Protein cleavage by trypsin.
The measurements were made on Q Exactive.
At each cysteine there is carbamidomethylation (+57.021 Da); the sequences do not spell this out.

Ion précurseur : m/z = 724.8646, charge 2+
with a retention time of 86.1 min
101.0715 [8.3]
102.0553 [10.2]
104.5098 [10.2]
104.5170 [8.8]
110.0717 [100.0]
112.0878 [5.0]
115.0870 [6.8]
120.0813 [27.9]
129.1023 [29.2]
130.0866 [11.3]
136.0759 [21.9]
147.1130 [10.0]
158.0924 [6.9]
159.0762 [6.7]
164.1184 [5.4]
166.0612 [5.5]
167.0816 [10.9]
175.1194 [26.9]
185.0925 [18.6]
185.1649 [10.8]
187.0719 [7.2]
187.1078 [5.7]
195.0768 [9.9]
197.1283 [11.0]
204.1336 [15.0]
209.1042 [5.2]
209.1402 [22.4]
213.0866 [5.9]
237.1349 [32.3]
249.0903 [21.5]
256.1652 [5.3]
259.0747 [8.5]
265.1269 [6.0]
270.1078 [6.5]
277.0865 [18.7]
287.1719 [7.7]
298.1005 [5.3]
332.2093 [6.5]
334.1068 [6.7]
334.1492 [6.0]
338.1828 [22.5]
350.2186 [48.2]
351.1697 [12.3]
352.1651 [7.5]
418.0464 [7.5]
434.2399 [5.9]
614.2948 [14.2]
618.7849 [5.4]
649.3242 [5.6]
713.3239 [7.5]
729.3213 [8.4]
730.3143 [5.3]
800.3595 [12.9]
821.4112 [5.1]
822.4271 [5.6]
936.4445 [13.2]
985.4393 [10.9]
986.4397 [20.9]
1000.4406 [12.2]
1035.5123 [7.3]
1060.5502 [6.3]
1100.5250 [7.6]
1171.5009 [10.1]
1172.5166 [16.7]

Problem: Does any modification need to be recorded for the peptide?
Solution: Yes. On the peptide: oxidation on M11.

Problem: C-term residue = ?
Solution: Lysine, symbol K.

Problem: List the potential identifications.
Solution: IVHVDATSQFM(ox)GK
Match confidence: 99%

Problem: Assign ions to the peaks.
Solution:
mz,ion
101.07,imm Q
110.07,imm H
120.08,imm F
129.10,y1-H2O
130.09,y1-NH3
147.11,y1
185.16,a2
187.11,y2-NH3
204.13,y2
287.17,y3-CH4SO
332.21,b3-H2O
350.22,b3
351.17,y3
434.24,y4-CH4SO
614.29,b11-H2O²⁺
618.78,y11²⁺
713.32,y6
821.41,y8-CH4SO
936.44,y9-CH4SO
1000.44,y9
1035.51,y10-CH4SO
Likely interfering peptide: M(ox)EGEGQADFEYR (2+, m/z 724.29): y1 175.12, b2 277.09, b3 334.11, y2 338.18, y5 729.32, y6 800.36, y8 985.44, y10 1171.50